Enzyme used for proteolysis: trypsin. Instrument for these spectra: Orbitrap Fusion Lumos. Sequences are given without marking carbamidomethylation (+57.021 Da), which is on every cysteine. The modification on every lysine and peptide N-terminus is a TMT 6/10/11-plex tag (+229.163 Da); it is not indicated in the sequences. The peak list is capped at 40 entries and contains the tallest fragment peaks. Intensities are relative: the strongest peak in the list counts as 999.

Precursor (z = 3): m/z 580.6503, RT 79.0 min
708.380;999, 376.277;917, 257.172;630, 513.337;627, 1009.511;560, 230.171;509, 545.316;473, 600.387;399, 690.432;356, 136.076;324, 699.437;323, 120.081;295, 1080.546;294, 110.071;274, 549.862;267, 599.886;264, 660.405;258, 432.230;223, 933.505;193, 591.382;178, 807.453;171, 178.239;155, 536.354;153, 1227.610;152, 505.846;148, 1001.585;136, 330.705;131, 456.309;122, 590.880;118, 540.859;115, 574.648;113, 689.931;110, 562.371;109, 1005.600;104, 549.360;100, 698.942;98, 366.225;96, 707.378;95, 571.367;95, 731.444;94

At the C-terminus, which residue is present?
Lysine (K).

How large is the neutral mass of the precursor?
With 1.00728 as the proton mass, (m/z − 1.00728) × 3 = 1738.929 Da.

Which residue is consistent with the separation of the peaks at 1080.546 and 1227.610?
Taking the difference yields 147.064, in agreement with phenylalanine (F), residue mass 147.068.

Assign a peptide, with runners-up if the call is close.
SDLYVSDAFHK
Probability: 99%
Close rivals: none close

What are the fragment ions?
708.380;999 b4+, 376.277;917 y1+, 257.172;630 y2++, 513.337;627 y2+, 1009.511;560 b7+, 230.171;509 intact tag, 545.316;473 b3+, 600.387;399 ?, 690.432;356 ?, 136.076;324 Y immonium, 699.437;323 ?, 120.081;295 F immonium, 1080.546;294 b8+, 110.071;274 H immonium, 549.862;267 ?, 599.886;264 ?, 660.405;258 y3+, 432.230;223 b2+, 933.505;193 y6+, 591.382;178 ?, 807.453;171 b5+, 178.239;155 ?, 536.354;153 ?, 1227.610;152 b9+, 505.846;148 ?, 1001.585;136 ?, 330.705;131 y3++, 456.309;122 ?, 590.880;118 ?, 540.859;115 ?, 574.648;113 p-H2O+++, 689.931;110 ?, 562.371;109 ?, 1005.600;104 ?, 549.360;100 ?, 698.942;98 ?, 366.225;96 y4++, 707.378;95 ?, 571.367;95 ?, 731.444;94 y4+

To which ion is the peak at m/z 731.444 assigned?
m/z 731.444: y4+, the last 4 residues (AFHK), charge 1+.

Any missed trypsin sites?
There are none.

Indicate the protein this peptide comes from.
Antithrombin-III (SERPINC1, P41361, Bos taurus), residues 393 to 403 (not unique: other genes encoding it, 1).

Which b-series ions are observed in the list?
b2, b3, b4, b5, b7, b8 and b9.